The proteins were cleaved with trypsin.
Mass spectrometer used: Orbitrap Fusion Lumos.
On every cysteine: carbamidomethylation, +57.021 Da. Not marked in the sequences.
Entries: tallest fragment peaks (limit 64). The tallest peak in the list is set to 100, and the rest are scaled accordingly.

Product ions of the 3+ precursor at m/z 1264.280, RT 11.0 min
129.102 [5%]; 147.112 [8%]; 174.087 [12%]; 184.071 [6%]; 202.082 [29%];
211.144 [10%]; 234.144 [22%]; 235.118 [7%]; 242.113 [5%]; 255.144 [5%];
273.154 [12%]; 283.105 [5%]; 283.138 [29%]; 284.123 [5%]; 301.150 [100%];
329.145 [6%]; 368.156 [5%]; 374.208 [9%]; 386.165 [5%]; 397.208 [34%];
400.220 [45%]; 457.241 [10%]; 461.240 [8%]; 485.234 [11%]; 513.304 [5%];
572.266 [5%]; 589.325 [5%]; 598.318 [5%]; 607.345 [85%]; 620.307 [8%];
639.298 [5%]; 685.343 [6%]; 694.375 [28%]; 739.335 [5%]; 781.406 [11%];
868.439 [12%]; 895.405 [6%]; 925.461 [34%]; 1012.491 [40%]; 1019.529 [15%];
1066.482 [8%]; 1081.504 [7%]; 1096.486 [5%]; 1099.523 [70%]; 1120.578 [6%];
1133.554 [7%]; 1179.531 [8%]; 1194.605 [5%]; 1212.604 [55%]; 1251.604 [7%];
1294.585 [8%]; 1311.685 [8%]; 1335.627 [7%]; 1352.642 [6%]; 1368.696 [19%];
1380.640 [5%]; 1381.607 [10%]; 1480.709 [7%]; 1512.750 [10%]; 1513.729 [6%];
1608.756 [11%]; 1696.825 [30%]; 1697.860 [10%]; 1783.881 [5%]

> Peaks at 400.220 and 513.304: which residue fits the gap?
The gap is 113.084, which matches leucine or isoleucine (L/I), residue mass 113.084.

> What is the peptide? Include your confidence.
NSVVISNPHATMTQQGNLDSPSGSGVLSSGSSSPLYSK, 99%

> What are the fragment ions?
{"y1": 147.112, "y2": 234.144, "y3": 397.208, "y5": 607.345, "y6": 694.375, "y7": 781.406, "y8": 868.439, "y9": 925.461, "y10": 1012.491, "y11": 1099.523, "y12": 1212.604, "y13": 1311.685, "y14": 1368.696, "y16": 1512.750, "y18": 1696.825, "y19": 1783.881, "b2": 202.082, "b3": 301.150, "b4": 400.220, "b5": 513.304, "b10": 1019.529, "b11": 1120.578, "b12": 1251.604, "b13": 1352.642, "b14": 1480.709, "b15": 1608.756, "y1-18": 129.102, "y5-18": 589.325, "y11-18": 1081.504, "y12-18": 1194.605, "b2-18": 184.071, "b3-18": 283.138, "b3-17": 284.123, "b13-17": 1335.627, "a2": 174.087, "a3": 273.154, "int(PL)": 211.144, "int(PH)": 235.118, "int(PSG)": 242.113, "int(SPSG)": 329.145, "int(PLY)": 374.208, "int(PSGSG)": 386.165, "int(SPLY)": 461.240, "int(PSGSGV)": 485.234}

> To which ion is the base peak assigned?
The ion observed at m/z 301.150 is b3. It represents the first 3 residues (NSV), charge 1+.

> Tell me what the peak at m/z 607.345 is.
The identity of the m/z 607.345 peak is y5: the last 5 residues (PLYSK), charge 1+.